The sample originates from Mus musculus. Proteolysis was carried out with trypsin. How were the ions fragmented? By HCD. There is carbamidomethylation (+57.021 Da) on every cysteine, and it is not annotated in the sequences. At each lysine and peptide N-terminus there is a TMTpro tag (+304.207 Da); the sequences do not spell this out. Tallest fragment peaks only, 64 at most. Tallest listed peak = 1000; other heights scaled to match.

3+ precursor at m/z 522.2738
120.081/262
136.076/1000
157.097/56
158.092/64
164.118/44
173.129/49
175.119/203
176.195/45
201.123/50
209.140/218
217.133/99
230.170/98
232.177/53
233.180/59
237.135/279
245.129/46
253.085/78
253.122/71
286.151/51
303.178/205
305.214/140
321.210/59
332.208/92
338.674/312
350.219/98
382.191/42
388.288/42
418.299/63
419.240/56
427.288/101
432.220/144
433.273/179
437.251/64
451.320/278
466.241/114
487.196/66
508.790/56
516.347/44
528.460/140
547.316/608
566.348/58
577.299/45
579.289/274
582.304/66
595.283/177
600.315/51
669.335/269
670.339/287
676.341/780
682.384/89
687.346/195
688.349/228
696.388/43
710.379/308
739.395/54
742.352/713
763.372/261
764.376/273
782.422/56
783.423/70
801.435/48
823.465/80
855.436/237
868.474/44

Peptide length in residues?
Number of residues: 9.

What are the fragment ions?
- y1, 175.119
- y3, 466.241
- y4, 595.283
- y5, 742.352
- y6, 855.436
- b1, 433.273
- b2, 547.316
- b3, 710.379
- b4, 823.465
- y1-NH3, 158.092
- a3, 682.384
- immonium F, 120.081
- immonium Y, 136.076
- intact tag, 305.214

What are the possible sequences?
{"QNYLFEQYR": "fairly high, 95%", "QNYLFEYQR": "very low, 5%"}

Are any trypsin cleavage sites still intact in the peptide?
No missed sites.

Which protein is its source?
Cysteine--tRNA ligase, cytoplasmic (Cars1, Q9ER72), residues 191 to 199.

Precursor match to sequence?
With a calculated m/z of 522.2742, the error comes to -0.7 ppm.

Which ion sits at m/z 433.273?
What appears at m/z 433.273 is b1, namely the first residue (Q), charge 1+.